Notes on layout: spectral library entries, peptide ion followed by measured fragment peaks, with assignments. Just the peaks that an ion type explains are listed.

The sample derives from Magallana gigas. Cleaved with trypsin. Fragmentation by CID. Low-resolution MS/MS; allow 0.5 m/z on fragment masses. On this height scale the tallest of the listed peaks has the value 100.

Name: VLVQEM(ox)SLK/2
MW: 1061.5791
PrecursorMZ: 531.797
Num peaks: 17
185.2 9 a2
213.2 21 b2
312.2 4 b3
347.4 5 y3
425.9 50 y7 2+
473.4 13 y8-H2O 2+
482.3 11 y8 2+
494.3 8 y4
623.3 21 y5
751.4 56 y6
752.5 14 y6 13C
785.4 5 b7-H2O
786.4 6 b7-NH3
833.5 4 y7-NH3
850.4 100 y7
851.5 21 y7 13C
916.5 8 b8
Estimated confidence: confident, 99%

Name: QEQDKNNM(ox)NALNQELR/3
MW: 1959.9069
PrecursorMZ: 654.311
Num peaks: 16
240.3 4 b2-H2O
288.3 12 y2
417.4 5 y3
479.3 3 y8 2+
545.5 10 y4
595.6 5 b10 2+
643.0 100 b11-H2O 2+
659.5 8 y5
730.9 8 y12 2+
772.5 35 y6
773.5 6 y6 13C
788.7 9 y13 2+
828.4 15 b14-H2O 2+
843.8 12 y7 or y14-H2O 2+
852.7 17 y14 2+
957.6 8 y8
Estimated confidence: confident, 99%

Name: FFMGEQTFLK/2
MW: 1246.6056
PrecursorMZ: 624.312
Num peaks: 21
260.2 3 y2
267.2 27 a2
295.1 31 b2
407.4 5 y3
426.1 4 b3
477.4 17 y8 2+
483.1 3 b4
508.4 7 y4
509.5 3 y4 13C
615.2 13 p-H2O 2+
636.4 5 y5
740.4 7 b6
765.4 10 y6
766.4 2 y6 13C
822.4 54 y7
823.5 21 y7 13C
953.4 100 y8
954.5 34 y8 13C
1100.6 3 y9
1101.5 11 b9
1102.5 5 b9 13C
Estimated confidence: confident, 99%

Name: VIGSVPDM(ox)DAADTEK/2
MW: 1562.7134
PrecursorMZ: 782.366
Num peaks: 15
339.2 1 b4-H2O
428.3 3 a5
438.3 9 b5-H2O
456.3 8 b5
554.9 11 y10 2+
604.4 3 y11 2+
667.4 3 y13-H2O 2+
676.5 12 y13 2+
773.6 6 p-H2O 2+
1108.5 100 y10
1109.5 21 y10 13C
1207.5 5 y11
1208.5 1 y11 13C
1351.5 3 y13
1352.6 1 y13 13C
Estimated confidence: confident, 99%

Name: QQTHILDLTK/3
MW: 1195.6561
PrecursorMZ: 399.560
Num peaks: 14
129.0 10 y1-H2O or b2 2+
295.7 17 y5 2+ or b5-H2O 2+
351.6 18 y6 2+
361.4 11 b6 2+ or y3
393.6 100 p-H2O 3+
409.7 38 b7-H2O 2+
420.5 12 y7 2+
466.4 9 b8-H2O 2+
470.9 33 y8 2+
476.4 42 y4
516.9 12 b9-H2O 2+
526.0 9 b9 2+ or y9-H2O 2+
589.4 41 y5
702.6 8 y6
Estimated confidence: confident, 99%